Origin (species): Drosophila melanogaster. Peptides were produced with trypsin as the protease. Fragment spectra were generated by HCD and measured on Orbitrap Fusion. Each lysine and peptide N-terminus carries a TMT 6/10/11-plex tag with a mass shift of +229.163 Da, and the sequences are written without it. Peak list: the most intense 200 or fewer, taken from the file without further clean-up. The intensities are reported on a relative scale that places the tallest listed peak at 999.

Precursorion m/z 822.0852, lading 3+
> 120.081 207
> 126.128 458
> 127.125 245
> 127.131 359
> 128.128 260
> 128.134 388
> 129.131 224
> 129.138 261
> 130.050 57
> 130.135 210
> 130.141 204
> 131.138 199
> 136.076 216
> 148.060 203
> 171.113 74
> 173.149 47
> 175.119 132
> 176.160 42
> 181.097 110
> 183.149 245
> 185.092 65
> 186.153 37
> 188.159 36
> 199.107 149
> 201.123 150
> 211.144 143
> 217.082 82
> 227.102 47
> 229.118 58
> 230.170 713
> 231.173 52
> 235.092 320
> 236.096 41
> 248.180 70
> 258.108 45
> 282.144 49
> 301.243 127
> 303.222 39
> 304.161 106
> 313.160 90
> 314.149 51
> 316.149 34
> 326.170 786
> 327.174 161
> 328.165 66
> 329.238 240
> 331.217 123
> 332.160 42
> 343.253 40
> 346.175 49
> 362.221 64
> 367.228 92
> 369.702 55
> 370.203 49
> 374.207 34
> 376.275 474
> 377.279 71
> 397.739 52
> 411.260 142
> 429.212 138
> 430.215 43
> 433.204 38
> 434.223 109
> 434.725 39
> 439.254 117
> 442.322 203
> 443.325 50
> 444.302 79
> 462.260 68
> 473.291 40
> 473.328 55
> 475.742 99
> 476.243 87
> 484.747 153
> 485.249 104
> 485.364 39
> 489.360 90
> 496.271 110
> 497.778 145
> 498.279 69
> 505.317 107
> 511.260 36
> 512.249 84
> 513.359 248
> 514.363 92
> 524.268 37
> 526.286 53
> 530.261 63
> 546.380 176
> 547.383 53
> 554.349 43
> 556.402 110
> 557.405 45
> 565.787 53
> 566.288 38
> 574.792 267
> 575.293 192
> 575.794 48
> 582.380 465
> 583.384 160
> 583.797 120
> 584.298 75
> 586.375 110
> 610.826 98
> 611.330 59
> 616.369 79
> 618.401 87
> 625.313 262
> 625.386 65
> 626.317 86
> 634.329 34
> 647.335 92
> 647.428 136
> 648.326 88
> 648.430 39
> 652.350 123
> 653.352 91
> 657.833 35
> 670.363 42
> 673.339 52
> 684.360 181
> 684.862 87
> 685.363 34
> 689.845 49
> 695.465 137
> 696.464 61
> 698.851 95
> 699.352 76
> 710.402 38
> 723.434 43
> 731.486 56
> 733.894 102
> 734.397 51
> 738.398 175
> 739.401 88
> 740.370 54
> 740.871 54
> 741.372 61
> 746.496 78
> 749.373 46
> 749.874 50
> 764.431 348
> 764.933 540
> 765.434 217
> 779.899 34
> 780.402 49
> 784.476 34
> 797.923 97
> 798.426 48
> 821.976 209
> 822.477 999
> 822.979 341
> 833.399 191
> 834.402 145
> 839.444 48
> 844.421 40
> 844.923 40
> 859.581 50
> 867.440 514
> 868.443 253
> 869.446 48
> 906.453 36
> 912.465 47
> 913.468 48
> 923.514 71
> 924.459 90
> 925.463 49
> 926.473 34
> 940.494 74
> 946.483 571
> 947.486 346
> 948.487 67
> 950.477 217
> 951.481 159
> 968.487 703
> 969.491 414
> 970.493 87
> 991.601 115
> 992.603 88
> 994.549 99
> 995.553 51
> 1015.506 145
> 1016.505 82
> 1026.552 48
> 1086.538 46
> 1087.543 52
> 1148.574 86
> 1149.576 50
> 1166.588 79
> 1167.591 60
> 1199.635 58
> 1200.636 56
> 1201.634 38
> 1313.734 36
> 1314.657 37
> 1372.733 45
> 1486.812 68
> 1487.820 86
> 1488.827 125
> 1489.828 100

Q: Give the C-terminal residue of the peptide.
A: That is glutamate (E).

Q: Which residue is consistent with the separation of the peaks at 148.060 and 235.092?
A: The observed gap, 87.032, agrees with the residue mass of serine (S), 87.032.

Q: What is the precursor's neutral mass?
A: Result 2463.234 Da; calc: (m/z − 1.00728) × 3.

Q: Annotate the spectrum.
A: internal PID (326.170), intact tag (230.170), b6 (968.487), b5 (867.440), reporter ion (126.128), b6 M+1 (969.491), reporter ion (128.134), reporter ion (127.131), y2 (235.092), b8-H2O++ (574.792), b3 (625.313), reporter ion (129.138), reporter ion (128.128), b5 M+1 (868.443), reporter ion (127.125), reporter ion (129.131), b6-H2O (950.477), imm Y (136.076), reporter ion (130.135), imm F (120.081), reporter ion (130.141), y1 (148.060), reporter ion (131.138), b8-H2O++ M+1 (575.293), b4 (738.398), internal PID M+1 (327.174), b6-H2O M+1 (951.481), b6++ (484.747), b8++ (583.797), internal IPID (439.254), b2 (496.271), b5++ (434.223), b6++ M+1 (485.249), b6-H2O++ (475.742), b10-H2O++ (698.851), b1 (367.228), b3++ (313.160), b9-H2O++ (648.326), b4 M+1 (739.401), b6 M+2 (970.493), b6-H2O++ M+1 (476.243), b8-H2O (1148.574), b3 M+1 (626.317), y2-H2O (217.082), b8 (1166.588), b10-H2O++ M+1 (699.352), b8++ M+1 (584.298), a6 (940.494), internal PTF-H2O (328.165), b8 M+1 (1167.591), y1-H2O (130.050), b4++ (369.702), internal PIDIS (526.286), y6 (673.339), intact tag M+1 (231.173), b11-H2O++ M+1 (749.874), b8-H2O M+1 (1149.576), internal PTF (346.175), b4++ M+1 (370.203), a5 (839.444), b8-H2O++ M+2 (575.794), b5 M+2 (869.446), b11-H2O++ (749.373), y2 M+1 (236.096), b5++ M+1 (434.725), a4 (710.402), b7-H2O++ (524.268), internal YIP (374.207), internal DIS (316.149)

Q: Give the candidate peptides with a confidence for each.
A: HEELETPTFTTYIPIDISE (0.99)

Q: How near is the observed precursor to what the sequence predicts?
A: The computed m/z is 822.0826; the error is therefore +3.2 ppm.

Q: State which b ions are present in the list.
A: b1, b2, b3, b4, b5, b6 and b8.

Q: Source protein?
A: Chloride intracellular channel Clic (Clic, Q9VY78), residues 242 to 260.